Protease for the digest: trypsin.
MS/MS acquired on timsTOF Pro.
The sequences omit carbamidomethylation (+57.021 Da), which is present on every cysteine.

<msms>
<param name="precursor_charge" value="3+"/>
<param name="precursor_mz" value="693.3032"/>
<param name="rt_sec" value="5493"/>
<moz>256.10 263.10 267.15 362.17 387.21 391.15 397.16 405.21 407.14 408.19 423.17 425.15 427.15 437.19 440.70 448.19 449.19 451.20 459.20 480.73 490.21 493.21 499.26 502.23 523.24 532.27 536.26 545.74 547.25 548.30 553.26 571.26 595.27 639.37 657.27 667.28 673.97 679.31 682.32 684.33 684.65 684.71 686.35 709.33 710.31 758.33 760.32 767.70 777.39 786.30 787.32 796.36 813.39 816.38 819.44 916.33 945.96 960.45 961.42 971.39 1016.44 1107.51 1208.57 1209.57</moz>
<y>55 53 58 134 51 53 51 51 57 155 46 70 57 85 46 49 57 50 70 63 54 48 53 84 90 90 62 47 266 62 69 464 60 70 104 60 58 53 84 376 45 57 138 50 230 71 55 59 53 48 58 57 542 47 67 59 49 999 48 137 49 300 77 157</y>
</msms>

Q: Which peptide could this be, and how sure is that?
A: GQFDVYCTFFEIYCTK (confidence 0.99)

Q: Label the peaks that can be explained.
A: y7 at 960.45 | y6 at 813.39 | y4 at 571.26 | y5 at 684.33 | y8 at 1107.51 | b5 at 547.25 | b6 at 710.31 | y3 at 408.19 | b8 at 971.39 | int. FDV at 362.17 | int. IYC at 437.19 | a6 at 682.32 | y9 at 1208.57 | y7^2 at 480.73 | y6-NH3 at 796.36 | int. FD at 263.10 | b4 at 448.19 | y8-NH3^2 at 545.74 | int. VYC at 423.17

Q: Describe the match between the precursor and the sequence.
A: Referenced to the computed m/z of 693.3060, the error is -4.0 ppm.